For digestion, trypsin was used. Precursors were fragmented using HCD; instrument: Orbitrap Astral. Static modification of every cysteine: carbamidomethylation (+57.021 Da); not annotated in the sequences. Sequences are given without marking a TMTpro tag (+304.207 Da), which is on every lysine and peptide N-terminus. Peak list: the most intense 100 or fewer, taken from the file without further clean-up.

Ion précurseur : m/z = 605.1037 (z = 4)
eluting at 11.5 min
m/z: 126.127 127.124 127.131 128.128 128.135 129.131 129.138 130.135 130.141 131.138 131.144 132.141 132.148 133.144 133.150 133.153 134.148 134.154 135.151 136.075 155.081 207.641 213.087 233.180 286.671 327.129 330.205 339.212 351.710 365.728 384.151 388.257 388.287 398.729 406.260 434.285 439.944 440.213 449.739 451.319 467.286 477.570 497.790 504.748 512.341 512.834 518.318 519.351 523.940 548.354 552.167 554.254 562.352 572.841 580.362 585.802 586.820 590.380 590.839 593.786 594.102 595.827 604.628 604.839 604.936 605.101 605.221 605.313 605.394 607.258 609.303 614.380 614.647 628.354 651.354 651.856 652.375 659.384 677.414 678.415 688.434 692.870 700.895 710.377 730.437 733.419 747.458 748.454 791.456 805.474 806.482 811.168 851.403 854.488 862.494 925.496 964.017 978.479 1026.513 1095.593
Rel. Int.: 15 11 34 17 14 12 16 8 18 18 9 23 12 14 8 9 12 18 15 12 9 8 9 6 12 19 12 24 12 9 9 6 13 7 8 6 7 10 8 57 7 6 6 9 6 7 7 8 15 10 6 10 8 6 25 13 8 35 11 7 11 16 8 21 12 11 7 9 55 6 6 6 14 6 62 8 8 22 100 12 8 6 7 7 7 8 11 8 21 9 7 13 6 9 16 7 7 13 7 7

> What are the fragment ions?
{"451.32": "y1 +K", "580.36": "y2 +E", "339.21": "y3^2 +P", "791.46": "y4 +N", "406.26": "b1 +T", "519.35": "b2 +L", "590.38": "b3 +A", "677.41": "b4 +S", "805.47": "b6 +AG", "862.49": "b7 +G", "562.35": "y2-18", "330.21": "y3-18^2", "730.44": "b5-18", "605.10": "precursor^4", "327.13": "int. PDN", "384.15": "int. GPDN", "440.21": "int. PDNL", "126.13": "tag reporter", "127.12": "tag reporter", "127.13": "tag reporter", "128.13": "tag reporter", "128.14": "tag reporter", "129.13": "tag reporter", "129.14": "tag reporter", "130.14": "tag reporter", "130.14": "tag reporter", "131.14": "tag reporter", "131.14": "tag reporter", "132.14": "tag reporter", "132.15": "tag reporter", "133.14": "tag reporter", "133.15": "tag reporter", "133.15": "tag reporter", "134.15": "tag reporter", "134.15": "tag reporter", "135.15": "tag reporter", "678.42": "b4 13C", "806.48": "b6 13C"}

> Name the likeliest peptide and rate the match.
TLASAGGPDNLVLLNPEK
Conf.: 99%

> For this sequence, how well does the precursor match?
A theoretical m/z of 605.1028 puts the error at +1.4 ppm.

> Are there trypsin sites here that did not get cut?
No.

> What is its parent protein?
Alpha-adducin (ADD1, P35611), residues 331 to 348.

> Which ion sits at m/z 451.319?
It is y1 at m/z 451.319: the last residue (K), charge 1+.